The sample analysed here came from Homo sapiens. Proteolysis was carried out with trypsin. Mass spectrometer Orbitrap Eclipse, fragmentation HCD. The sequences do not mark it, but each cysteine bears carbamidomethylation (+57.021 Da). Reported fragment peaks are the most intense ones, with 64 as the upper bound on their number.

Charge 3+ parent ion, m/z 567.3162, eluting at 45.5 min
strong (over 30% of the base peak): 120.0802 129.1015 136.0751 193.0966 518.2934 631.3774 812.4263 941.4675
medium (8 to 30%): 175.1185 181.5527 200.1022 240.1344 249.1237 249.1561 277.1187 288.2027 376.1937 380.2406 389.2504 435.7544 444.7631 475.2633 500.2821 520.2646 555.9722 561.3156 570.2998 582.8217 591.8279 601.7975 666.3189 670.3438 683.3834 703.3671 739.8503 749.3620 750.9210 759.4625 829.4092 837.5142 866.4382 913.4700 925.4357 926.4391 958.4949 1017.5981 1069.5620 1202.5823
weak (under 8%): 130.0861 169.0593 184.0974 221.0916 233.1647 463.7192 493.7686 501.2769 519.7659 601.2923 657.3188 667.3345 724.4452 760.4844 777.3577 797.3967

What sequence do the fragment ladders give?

Charge 3+ and m/z 567.3162 put the neutral mass of the precursor at 1698.927 Da.

Take water plus a proton (19.018) as the start and read the y series from the C-terminus:
y1 175.1185: +156.1007 = R
y2 288.2027: +113.0842 = L/I
y3 389.2504: +101.0477 = T
y4 518.2934: +129.0430 = E
y5 631.3774: +113.0840 = L/I
Step from the last y ion to MH+: 1068.56 = an unassigned stretch

b series, N-terminal end first, starting from the mass of a proton (1.007):
b2 200.1022: +199.0949 = a gap (could be A + Q, in either order)
b(n) 570.2998: +370.1976 = an unassigned stretch
b(n) 683.3834: +113.0836 = L/I
b(n) 812.4263: +129.0429 = E
b(n) 941.4675: +129.0412 = E
b(n) 1069.5620: +128.0945 = K

So far the sequence reads <gap 199.0949><gap 370.1976>LEEKLETLR, with masses in place of the unread parts. Mass does not tell L from I, so L stands for either.

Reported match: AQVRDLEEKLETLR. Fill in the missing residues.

Gap 199.0949 -> AQ (199.096)
Gap 370.1976 -> VRD (370.196)
Total: 1698.926 Da calculated, 1698.927 Da from the precursor.

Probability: 0.99
Ions assigned:
631.3774	y5
941.4675	b8
518.2934	y4
812.4263	b7
570.2998	b5
288.2027	y2
389.2504	y3
435.7544	y7-H2O^2
750.9210	y12^2
591.8279	b10^2
175.1185	y1
380.2406	y6^2
561.3156	prec-H2O^3
444.7631	y7^2
683.3834	b6
582.8217	b10-H2O^2
200.1022	b2
1069.5620	b9
913.4700	a8
500.2821	y4-H2O